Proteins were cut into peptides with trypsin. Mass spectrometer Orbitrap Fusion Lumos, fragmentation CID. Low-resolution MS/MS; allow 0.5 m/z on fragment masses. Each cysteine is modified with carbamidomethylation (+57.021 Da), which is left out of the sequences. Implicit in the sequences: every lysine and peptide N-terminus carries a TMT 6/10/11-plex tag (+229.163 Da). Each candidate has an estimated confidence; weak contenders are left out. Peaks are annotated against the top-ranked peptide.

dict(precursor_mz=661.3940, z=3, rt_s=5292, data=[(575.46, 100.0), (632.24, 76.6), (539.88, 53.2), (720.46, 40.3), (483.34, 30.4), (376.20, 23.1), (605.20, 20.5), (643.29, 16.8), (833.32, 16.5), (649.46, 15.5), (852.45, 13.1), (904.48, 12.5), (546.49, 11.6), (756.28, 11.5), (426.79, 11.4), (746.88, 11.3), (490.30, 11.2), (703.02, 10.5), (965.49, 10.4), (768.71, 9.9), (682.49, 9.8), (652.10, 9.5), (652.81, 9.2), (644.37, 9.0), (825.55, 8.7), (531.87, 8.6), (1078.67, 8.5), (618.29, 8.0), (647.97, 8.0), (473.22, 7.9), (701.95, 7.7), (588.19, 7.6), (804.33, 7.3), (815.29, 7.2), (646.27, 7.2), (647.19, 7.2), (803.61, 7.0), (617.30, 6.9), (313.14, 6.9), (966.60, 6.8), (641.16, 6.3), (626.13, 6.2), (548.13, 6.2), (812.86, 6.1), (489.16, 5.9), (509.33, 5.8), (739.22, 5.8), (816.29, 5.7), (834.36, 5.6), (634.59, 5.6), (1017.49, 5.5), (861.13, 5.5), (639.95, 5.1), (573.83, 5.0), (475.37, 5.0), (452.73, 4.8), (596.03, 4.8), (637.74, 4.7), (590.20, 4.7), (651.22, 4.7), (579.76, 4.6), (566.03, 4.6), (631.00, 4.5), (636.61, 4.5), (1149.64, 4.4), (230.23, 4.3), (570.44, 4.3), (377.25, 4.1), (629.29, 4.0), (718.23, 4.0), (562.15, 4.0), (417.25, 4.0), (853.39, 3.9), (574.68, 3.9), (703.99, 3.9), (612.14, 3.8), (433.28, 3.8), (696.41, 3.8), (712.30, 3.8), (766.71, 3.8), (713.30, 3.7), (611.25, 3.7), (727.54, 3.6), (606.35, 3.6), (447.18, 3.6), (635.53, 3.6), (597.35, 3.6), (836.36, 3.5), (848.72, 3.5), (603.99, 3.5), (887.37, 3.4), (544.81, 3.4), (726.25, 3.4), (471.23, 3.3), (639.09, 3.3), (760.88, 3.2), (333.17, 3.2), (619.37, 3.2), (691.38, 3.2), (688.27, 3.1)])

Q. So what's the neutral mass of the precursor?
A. 1981.160 Da, the result of (m/z minus 1.00728) times 3.

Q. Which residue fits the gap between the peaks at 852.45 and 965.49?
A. Between the peaks lies a gap of 113.04, matching leucine or isoleucine (L/I), for which the residue mass is 113.08.

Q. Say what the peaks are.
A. b9 2+ at 575.46; b10 2+ at 632.24; b8 2+ at 539.88; y4 at 720.46; b7 2+ at 483.34; y1 at 376.20; y3 at 605.20; y5 at 833.32; b6 at 852.45; y6 at 904.48; y12 2+ at 756.28; b6 2+ at 426.79; b12 2+ or y12-H2O 2+ at 746.88; y2 at 490.30; b7 at 965.49; b4 at 682.49; b8 at 1078.67; y2-NH3 at 473.22; b7 isotope at 966.60; y7 at 1017.49; b9 at 1149.64; y1 isotope at 377.25; b6 isotope at 853.39; y3 isotope at 606.35; y6-NH3 at 887.37

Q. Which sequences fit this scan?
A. {"QNPLGLIIALDDNK": "high, 99%"}

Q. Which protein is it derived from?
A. Maltase-glucoamylase (MGAM, A0A4X1V3Y2), residues 802 to 815; number of other genes with the same peptide: 7.

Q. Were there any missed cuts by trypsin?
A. None were missed.

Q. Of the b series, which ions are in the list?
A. b4, b6, b7, b8, b9 and b10.